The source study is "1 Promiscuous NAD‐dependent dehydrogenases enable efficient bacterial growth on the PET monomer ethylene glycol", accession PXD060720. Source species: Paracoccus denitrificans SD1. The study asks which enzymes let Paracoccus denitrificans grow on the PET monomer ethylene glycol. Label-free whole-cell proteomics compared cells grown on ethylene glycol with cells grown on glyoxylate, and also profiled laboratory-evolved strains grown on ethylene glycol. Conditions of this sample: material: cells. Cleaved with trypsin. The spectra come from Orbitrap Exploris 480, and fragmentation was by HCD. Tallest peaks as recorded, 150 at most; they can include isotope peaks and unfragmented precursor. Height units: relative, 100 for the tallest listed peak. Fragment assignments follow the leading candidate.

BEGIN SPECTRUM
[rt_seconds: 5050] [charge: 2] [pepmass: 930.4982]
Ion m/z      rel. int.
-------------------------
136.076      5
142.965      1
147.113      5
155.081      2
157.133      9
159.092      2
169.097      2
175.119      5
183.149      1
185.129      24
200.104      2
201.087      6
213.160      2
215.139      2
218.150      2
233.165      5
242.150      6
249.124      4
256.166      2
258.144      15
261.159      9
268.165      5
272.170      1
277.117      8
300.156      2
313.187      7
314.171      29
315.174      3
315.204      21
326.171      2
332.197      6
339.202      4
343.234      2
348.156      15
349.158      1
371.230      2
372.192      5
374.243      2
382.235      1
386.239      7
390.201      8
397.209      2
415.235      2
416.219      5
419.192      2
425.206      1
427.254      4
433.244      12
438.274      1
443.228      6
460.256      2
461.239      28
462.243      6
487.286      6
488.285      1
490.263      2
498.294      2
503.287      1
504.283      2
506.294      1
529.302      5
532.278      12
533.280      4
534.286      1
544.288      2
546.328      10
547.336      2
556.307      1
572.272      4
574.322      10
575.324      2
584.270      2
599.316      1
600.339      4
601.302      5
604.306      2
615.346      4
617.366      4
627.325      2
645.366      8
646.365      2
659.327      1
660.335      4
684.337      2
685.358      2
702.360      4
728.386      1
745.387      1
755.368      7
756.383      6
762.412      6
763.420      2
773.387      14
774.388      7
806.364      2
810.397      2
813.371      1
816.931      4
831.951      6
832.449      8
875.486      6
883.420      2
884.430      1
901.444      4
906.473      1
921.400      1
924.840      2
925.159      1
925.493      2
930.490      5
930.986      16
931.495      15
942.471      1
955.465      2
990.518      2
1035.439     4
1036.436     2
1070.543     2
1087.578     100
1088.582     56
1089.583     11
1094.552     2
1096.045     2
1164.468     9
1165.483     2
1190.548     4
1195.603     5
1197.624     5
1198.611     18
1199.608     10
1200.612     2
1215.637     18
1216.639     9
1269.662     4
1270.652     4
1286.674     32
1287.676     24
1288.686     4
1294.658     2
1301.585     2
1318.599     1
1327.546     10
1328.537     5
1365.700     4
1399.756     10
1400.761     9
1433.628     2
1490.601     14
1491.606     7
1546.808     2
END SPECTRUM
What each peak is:
| m/z | ion |
|---|---|
| 147.113 | y1 +K |
| 218.150 | y2 +A |
| 315.204 | y3 +P |
| 386.239 | y4 +A |
| 487.286 | y5 +T |
| 615.346 | y6 +Q |
| 762.412 | y7 +F |
| 990.518 | y9 +DL |
| 1087.578 | y10 +P |
| 544.288 | y10++ |
| 1215.637 | y11 +Q |
| 1286.674 | y12 +A |
| 1399.756 | y13 +L |
| 185.129 | b2 +LA |
| 314.171 | b3 +E |
| 461.239 | b4 +F |
| 574.322 | b5 +L |
| 645.366 | b6 +A |
| 745.387 | y7-NH3 |
| 1070.543 | y10-NH3 |
| 1197.624 | y11-H2O |
| 1198.611 | y11-NH3 |
| 599.316 | y11-H2O++ |
| 443.228 | b4-H2O |
| 556.307 | b5-H2O |
| 756.383 | b7-NH3 |
| 157.133 | a2 |
| 433.244 | a4 |
| 546.328 | a5 |
| 617.366 | a6 |
| 169.097 | int(AP) |
| 200.104 | int(AQ) |
| 201.087 | int(AE) |
| 233.165 | int(FL-CO) |
| 249.124 | int(EF-CO) |
| 261.159 | int(FL) |
| 277.117 | int(EF) |
| 313.187 | int(LAQ) |
| 326.171 | int(PDL) |
| 332.197 | int(FLA) |
| 348.156 | int(AEF) |
| 372.192 | int(EFL-H2O) |
| 390.201 | int(EFL) |
| 460.256 | int(FLAQ) |
| 490.263 | int(LFQT) |
| 601.302 | int(PDLFQ) |
| 315.174 | b3 iso1 |
| 349.158 | int(AEF) iso1 |
| 462.243 | b4 iso1 |
| 488.285 | y5 iso1 |
| 547.336 | a5 iso1 |
| 575.324 | b5 iso1 |
| 646.365 | b6 iso1 |
| 763.420 | y7 iso1 |
| 1088.582 | y10 iso1 |
| 1089.583 | y10 iso2 |
| 1199.608 | y11-NH3 iso1 |
| 1200.612 | y11-NH3 iso2 |
| 1216.639 | y11 iso1 |
| 1287.676 | y12 iso1 |
| 1288.686 | y12 iso2 |
| 1400.761 | y13 iso1 |
Leading candidate: LAEFLAQPDLFQTAPAK [99%]
PTMs: none
Theoretical neutral mass: 1858.9829 Da
Error: -0.6 ppm
Bond coverage: 14 of 16
Probably mixed in: TGVIYYENDSDVNESR/2 at m/z 930.92, with y1 175.119, b3 258.144, b4 371.230, y5 604.306, y7 806.364, y9 1035.439, y10 1164.468, y11 1327.546, y12 1490.601